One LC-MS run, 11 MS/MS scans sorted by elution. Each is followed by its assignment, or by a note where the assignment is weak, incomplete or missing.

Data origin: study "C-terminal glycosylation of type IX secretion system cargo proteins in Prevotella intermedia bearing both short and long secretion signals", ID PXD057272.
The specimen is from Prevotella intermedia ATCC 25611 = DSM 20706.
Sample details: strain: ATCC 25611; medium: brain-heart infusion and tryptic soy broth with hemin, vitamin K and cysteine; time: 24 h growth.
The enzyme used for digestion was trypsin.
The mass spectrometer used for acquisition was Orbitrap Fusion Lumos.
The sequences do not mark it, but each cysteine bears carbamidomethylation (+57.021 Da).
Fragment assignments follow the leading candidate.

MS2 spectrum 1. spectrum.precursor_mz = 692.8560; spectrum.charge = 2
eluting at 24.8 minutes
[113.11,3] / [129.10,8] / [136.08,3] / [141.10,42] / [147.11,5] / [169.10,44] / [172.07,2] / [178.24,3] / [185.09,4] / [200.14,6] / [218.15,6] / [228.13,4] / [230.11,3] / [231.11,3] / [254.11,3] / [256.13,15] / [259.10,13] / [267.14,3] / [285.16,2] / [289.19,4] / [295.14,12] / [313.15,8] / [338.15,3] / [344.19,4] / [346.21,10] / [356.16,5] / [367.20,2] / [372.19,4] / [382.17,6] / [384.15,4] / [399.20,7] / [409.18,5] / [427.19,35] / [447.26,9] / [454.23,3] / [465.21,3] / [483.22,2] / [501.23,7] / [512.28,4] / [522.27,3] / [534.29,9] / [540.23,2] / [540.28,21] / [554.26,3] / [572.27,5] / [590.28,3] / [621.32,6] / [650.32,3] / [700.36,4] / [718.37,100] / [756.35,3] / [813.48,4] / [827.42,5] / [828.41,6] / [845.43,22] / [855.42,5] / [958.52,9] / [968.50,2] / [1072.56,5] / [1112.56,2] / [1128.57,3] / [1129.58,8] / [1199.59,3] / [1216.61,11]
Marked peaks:
129.10	y1-H2O
147.11	y1
285.16	a3
295.14	b3-H2O
313.15	b3
346.21	y3
399.20	a4
409.18	b4-H2O
427.19	b4
512.28	a5
522.27	b5-H2O
540.28	b5
572.27	y5-H2O
590.28	y5
827.42	y8-H2O
828.41	y8-NH3
845.43	y8
958.52	y9
1072.56	y10
Peptide: [Delta:H(2)C(2)]-QGTNLVVGEDAQK
Posterior probability: 0.40

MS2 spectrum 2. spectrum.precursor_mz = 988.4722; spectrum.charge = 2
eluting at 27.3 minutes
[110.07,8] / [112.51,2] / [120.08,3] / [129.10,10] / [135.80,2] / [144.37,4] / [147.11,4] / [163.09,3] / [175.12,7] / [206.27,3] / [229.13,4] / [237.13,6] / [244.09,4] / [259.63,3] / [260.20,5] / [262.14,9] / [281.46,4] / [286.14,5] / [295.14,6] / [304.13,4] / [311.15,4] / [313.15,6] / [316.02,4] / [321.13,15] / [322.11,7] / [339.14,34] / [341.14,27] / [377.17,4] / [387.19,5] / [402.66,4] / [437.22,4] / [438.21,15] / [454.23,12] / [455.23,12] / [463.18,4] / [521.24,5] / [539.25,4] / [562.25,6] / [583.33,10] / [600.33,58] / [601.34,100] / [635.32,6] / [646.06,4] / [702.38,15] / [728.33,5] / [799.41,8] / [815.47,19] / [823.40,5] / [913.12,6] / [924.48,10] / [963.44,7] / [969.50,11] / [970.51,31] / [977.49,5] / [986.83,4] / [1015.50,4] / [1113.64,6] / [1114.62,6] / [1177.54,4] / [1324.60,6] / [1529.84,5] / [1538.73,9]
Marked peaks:
110.07	imm. H
120.08	imm. F
129.10	y1-H2O
147.11	y1
262.14	y2
311.15	a3
321.13	b3-H2O
322.11	b3-NH3
339.14	b3
377.17	y3
438.21	b4
521.24	b5-H2O
539.25	b5
562.25	y5
635.32	b6-NH3
799.41	b7
963.44	y9
1177.54	y11
1324.60	y12
1538.73	y14
Peptide: SNHVTLFVDSKADANN[Deamidated]DK
Posterior probability: 0.95
Formula: C83H130N24O32 | Organism: Prevotella intermedia

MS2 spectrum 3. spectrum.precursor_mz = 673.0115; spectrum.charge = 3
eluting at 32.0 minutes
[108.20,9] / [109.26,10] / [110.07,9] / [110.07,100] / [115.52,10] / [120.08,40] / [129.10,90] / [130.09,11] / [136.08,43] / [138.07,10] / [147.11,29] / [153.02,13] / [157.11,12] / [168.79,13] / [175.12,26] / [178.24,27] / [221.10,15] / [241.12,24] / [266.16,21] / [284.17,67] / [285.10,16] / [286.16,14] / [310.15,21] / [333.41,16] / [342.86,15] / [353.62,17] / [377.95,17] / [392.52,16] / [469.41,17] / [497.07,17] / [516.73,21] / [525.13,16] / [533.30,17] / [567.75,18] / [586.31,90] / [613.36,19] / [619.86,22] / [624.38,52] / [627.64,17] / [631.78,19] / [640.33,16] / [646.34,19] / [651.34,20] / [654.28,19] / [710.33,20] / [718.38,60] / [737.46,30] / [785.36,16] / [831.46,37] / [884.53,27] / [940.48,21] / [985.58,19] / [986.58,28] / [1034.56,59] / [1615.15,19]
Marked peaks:
110.07	imm. H
120.08	imm. F
129.10	y1-H2O
130.09	y1-NH3
136.08	imm. Y
147.11	y1
221.10	b2-CH4SO
266.16	y2-H2O
284.17	y2
285.10	b2
516.73	b8++
624.38	y6
631.78	b10-H2O++
737.46	y7
884.53	y8
940.48	y16++
985.58	y9
Peptide: HM[Oxidation]SEKYPE[Methyl]TFIGIAVHK
Posterior probability: 0.80
Could also be: HM[Oxidation]SE[Methyl]KYPETFIGIAVHK, 0.10
The peaks do not settle the modification site.

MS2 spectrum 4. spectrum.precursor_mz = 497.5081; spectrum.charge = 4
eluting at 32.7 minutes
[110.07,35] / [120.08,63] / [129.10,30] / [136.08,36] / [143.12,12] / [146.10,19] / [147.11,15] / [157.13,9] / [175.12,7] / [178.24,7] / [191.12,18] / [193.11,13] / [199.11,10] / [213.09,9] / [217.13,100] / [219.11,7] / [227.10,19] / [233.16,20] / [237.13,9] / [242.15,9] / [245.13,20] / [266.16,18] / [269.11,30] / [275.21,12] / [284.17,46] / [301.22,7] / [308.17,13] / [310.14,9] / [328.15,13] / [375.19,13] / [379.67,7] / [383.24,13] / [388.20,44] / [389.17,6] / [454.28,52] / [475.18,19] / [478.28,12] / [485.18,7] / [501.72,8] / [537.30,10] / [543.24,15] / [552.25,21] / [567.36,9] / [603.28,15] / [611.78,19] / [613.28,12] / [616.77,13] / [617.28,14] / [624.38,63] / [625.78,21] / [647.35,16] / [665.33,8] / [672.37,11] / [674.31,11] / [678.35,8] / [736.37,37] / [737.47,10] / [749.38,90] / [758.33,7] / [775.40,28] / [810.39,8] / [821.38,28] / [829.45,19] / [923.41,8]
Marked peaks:
110.07	imm. H
120.08	imm. F
129.10	y1-H2O
136.08	imm. Y
147.11	y1
242.15	int. GIA
266.16	y2-H2O
269.11	b2
284.17	y2
308.17	int. AVH
310.14	int. PET-H2O
328.15	int. PET
379.67	b6-H2O++
383.24	y3
454.28	y4
485.18	b4
501.72	b8++
543.24	b9-H2O++
552.25	b9++
567.36	y5
613.28	b5
616.77	b10-H2O++
617.28	b10-H2O++ 13C
624.38	y6
625.78	b10++
737.47	y7
758.33	b6-H2O
Peptide: HMSEKYPETFIGIAVHK
Posterior probability: 0.90
Formula: C91H139N23O25S

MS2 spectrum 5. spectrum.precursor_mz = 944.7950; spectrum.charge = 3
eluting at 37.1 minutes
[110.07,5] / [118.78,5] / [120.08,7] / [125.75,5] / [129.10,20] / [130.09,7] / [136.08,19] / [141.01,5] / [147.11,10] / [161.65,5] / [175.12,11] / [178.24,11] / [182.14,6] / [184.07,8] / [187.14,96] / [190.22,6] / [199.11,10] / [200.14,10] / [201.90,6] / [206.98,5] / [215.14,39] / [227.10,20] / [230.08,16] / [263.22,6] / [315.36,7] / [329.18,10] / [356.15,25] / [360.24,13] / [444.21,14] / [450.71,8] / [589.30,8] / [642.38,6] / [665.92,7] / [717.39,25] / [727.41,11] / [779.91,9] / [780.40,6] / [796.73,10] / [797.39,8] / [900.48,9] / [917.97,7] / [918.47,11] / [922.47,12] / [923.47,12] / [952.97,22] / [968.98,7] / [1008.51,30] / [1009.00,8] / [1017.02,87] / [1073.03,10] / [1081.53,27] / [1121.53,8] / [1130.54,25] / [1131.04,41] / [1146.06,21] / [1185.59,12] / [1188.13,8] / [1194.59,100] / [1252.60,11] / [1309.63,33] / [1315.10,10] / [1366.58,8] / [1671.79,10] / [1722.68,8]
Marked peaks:
120.08	imm. F
129.10	y1-H2O
130.09	y1-NH3
147.11	y1
187.14	a2
199.11	int. PT
215.14	b2
227.10	int. PE
230.08	int. ND
329.18	b3
356.15	int. PEE
360.24	y3
444.21	b4
717.39	y6
779.91	y13++
917.97	y15++
918.47	y15++ 13C
1008.51	y17-NH3++
1017.02	y17++
1073.03	y18-NH3++
1081.53	y18++
1146.06	y19++
1185.59	y20-H2O++
1194.59	y20++
Peptide: TINDPEEPTFENTLIREDEVEGRK isolated at M+1
Posterior probability: 0.90
Formula: C120H191N33O46

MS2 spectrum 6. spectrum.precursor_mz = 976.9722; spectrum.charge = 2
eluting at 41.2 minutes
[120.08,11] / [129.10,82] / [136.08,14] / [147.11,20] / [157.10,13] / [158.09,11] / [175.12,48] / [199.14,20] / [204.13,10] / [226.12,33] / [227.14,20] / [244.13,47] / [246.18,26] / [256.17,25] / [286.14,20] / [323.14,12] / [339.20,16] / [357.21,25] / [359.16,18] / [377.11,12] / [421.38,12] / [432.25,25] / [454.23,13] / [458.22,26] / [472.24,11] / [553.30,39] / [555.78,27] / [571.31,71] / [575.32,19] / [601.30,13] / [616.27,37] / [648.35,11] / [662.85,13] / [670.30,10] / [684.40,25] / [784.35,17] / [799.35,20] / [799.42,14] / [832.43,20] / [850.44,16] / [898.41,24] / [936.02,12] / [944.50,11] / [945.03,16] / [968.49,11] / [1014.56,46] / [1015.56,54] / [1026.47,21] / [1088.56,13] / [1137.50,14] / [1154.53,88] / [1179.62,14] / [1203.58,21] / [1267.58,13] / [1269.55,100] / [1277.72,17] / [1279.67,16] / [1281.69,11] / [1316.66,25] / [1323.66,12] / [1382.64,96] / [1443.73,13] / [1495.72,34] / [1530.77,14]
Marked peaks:
120.08	imm. F
158.09	y1-NH3
175.12	y1
244.13	int. DK
357.21	int. DKL
359.16	int. DDK
458.22	b4
472.24	int. DDKL
553.30	b5-H2O
571.31	b5
670.30	y5
684.40	b6
799.35	y6
799.42	b7
898.41	y7
1026.47	y8
1137.50	y9-NH3
1154.53	y9
1269.55	y10
1382.64	y11
1495.72	y12
Peptide: VDDKLIDQQVEM[Dioxidation]FANR
Posterior probability: 0.85
Formula: C82H133N23O30S

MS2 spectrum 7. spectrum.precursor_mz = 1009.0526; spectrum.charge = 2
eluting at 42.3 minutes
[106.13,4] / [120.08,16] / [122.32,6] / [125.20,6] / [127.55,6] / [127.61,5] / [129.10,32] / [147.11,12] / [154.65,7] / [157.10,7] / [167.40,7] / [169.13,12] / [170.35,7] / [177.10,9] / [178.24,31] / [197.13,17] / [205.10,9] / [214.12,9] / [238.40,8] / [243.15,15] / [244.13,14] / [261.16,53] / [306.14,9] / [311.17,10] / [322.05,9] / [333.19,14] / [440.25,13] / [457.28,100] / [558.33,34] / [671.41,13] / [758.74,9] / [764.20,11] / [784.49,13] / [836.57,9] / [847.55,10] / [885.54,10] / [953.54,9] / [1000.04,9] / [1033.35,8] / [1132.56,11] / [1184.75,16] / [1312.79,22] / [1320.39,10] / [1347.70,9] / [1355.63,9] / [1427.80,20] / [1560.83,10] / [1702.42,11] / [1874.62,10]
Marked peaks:
120.08	imm. F
129.10	a2
147.11	y1
157.10	b2
169.13	int. PV-CO
177.10	int. GF-CO
197.13	int. PV
205.10	int. GF
214.12	b3
243.15	y2-H2O
244.13	y2-NH3
261.16	y2
306.14	int. GFT
311.17	int. PVN
440.25	y4-NH3
457.28	y4
558.33	y5
671.41	y6
784.49	y7
885.54	y8
1000.04	prec-H2O++
1132.56	b11
1312.79	y12
1427.80	y13
1560.83	b15
Peptide: GVGFTQN[Deamidated]EGKITLLTPVNK
Posterior probability: 0.50
Could also be: GVGFTQN[Deamidated]EGKLTLLTPVNK, 0.50
The sequence fits with Ile and with Leu.

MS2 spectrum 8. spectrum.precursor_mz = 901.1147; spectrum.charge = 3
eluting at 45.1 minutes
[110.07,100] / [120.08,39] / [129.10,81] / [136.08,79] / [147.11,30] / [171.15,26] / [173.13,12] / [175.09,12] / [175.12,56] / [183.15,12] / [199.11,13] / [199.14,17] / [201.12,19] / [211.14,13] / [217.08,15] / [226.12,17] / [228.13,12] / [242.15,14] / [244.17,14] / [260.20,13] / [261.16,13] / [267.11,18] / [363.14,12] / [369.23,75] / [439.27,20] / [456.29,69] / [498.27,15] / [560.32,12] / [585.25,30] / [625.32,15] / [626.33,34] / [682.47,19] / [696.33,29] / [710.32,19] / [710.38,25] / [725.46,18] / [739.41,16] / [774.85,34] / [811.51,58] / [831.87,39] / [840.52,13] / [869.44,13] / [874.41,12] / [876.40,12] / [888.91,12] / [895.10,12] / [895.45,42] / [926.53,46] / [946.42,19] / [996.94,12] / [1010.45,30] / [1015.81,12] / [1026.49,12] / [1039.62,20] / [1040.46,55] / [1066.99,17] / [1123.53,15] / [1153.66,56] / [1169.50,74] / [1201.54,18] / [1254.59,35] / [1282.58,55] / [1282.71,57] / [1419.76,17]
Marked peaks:
110.07	imm. H
175.12	y1
183.15	int. IP-CO
211.14	int. IP
228.13	int. NL
267.11	int. HE
439.27	y4-NH3
456.29	y4
585.25	b9++
682.47	y6
710.32	b11++
710.38	y12++
774.85	b12++
811.51	y7
831.87	b13++
895.45	prec-NH3+++
926.53	y8
1010.45	b16++
1039.62	y9
1040.46	b8
1066.99	b17++
1123.53	b18++
1153.66	y10
1169.50	b9
1254.59	a10
1282.58	b10
1282.71	y11
1419.76	y12
Peptide: RHEQGW[Dioxidation]VDELHENLDELIPAIR
Posterior probability: 0.80

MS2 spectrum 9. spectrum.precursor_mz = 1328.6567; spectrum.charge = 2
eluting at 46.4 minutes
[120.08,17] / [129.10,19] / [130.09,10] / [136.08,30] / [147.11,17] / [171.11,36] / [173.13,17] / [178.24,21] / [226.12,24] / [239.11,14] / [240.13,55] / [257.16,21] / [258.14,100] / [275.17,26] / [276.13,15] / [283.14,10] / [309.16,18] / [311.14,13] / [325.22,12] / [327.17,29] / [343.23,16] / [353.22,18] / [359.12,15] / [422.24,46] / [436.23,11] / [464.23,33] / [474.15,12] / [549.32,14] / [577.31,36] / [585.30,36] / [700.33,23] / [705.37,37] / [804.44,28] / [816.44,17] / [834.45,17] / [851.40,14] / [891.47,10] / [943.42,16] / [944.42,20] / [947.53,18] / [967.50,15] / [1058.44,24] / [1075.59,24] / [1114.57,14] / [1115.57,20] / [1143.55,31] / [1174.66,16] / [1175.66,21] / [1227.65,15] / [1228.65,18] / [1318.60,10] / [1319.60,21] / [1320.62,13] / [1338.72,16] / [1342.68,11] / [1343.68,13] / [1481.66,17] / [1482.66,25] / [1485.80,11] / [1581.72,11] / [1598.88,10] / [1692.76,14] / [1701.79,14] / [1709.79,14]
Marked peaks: -
Peptide: no reliable match

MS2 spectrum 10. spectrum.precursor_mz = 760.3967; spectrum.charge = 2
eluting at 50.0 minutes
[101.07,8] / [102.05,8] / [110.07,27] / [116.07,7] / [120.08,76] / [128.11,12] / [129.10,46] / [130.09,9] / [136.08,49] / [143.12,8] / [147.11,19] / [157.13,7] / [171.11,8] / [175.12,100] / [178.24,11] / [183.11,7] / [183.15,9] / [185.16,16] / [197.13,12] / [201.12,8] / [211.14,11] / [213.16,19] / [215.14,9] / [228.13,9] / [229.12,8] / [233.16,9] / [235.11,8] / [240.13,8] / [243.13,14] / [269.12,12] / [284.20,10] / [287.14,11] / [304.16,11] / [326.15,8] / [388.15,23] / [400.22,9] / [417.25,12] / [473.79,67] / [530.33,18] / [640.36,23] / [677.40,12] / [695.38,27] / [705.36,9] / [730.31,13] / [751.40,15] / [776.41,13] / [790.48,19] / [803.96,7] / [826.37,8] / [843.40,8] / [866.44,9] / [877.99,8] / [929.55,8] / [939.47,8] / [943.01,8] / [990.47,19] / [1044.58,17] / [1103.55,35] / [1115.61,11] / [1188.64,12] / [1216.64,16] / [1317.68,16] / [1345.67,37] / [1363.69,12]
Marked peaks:
102.05	imm. E
120.08	imm. F
175.12	y1
215.14	int. IE-CO
243.13	int. IE
287.14	y2-NH3
304.16	y2
388.15	b3
400.22	y3-NH3
417.25	y3
473.79	y7++
530.33	y4
640.36	y10++
677.40	y5
730.31	b6
751.40	prec-H2O++
790.48	y6
826.37	b7-NH3
843.40	b7
929.55	y7-NH3
990.47	b8
1044.58	y8-NH3
1103.55	b9
1115.61	y9-NH3
1188.64	a10
1216.64	b10
1317.68	a11
1345.67	b11
Peptide: [Glu->pyro-Glu]-EEFADRLFIIER
Posterior probability: 0.70

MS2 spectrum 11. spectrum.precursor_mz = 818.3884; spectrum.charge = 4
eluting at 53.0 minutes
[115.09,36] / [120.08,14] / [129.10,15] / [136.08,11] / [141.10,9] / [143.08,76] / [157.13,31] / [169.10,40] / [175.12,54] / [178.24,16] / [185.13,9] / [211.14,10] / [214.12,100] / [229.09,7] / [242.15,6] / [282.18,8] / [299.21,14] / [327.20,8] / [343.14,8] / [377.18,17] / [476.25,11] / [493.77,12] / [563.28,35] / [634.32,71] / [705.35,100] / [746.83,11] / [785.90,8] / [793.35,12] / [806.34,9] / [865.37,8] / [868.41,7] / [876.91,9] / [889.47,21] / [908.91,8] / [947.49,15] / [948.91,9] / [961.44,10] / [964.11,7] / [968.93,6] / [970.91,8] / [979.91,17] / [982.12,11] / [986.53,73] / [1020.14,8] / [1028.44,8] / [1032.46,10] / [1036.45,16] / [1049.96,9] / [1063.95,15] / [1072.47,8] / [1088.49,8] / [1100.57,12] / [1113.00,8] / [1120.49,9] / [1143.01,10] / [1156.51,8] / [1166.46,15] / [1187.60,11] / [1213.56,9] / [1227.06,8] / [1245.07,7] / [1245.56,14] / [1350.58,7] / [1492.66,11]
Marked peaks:
115.09	a2
120.08	imm. F
141.10	int. PA-CO
143.08	b2
157.13	int. AL-CO
169.10	int. PA
175.12	y1
185.13	int. AL
214.12	b3
229.09	int. NN
242.15	int. ALG
282.18	int. PAL
299.21	a4
327.20	b4
343.14	int. GGNN
377.18	y3
476.25	y4
493.77	y10++
563.28	y5
634.32	y6
705.35	y7
889.47	y9
986.53	y10
1100.57	y11
1187.60	y12
1245.07	y23++
1245.56	y23++ 13C
1492.66	b15
Peptide: AAALGGNNISIIEDDPSLM[Oxidation]FSNPALAASVSDR with a potassium ion in place of a proton (+37.956 Da); the site is not settled
Posterior probability: 0.35